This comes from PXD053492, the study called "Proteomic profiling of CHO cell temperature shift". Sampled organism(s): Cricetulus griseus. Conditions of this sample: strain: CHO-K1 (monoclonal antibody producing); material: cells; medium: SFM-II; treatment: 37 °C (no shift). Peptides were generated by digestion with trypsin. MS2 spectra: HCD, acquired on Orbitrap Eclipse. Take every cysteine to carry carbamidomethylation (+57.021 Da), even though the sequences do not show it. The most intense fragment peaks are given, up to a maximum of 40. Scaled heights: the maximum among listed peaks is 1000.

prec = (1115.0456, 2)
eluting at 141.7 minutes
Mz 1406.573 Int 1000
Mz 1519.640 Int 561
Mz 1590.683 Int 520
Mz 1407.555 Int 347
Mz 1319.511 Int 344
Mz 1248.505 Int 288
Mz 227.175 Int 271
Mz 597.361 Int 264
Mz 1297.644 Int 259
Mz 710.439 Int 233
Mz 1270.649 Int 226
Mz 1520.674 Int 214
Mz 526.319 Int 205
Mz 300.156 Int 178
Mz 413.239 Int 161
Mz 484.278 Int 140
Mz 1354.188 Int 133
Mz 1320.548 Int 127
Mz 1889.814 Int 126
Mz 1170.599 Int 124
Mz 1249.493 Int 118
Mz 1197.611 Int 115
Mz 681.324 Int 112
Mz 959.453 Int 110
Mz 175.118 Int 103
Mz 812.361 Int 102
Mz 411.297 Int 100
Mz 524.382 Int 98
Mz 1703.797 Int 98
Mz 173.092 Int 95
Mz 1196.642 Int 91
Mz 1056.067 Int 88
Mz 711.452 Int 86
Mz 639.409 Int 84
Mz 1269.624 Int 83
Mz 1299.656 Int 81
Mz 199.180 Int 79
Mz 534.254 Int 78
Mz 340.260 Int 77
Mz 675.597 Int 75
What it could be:
  LLIADLAISACEFMFEETR (0.99)
Mods: only the fixed ones
Elemental formula: C99H157N23O31S2
Calculated monoisotopic mass: 2228.0857 Da
Mass error: -4.1 ppm
Share of listed intensity explained: 61%
Cleavages seen: 13 of 18
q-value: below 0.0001
Measured neutral mass: 2228.077 Da
Order taken from the database: S9-A10, C11-E12, E16-T18
Marked peaks:
m/z 175.118: y1
m/z 199.180: a2
m/z 227.175: b2
m/z 300.156: internal IAD
m/z 340.260: b3
m/z 411.297: b4
m/z 413.239: internal LIAD
m/z 526.319: b5
m/z 534.254: y4
m/z 639.409: b6
m/z 681.324: y5
m/z 710.439: b7
m/z 812.361: y6
m/z 1248.505: y9
m/z 1270.649: b12
m/z 1406.573: y11
m/z 1519.640: y12
m/z 1590.683: y13
m/z 1703.797: y14
m/z 1889.814: y16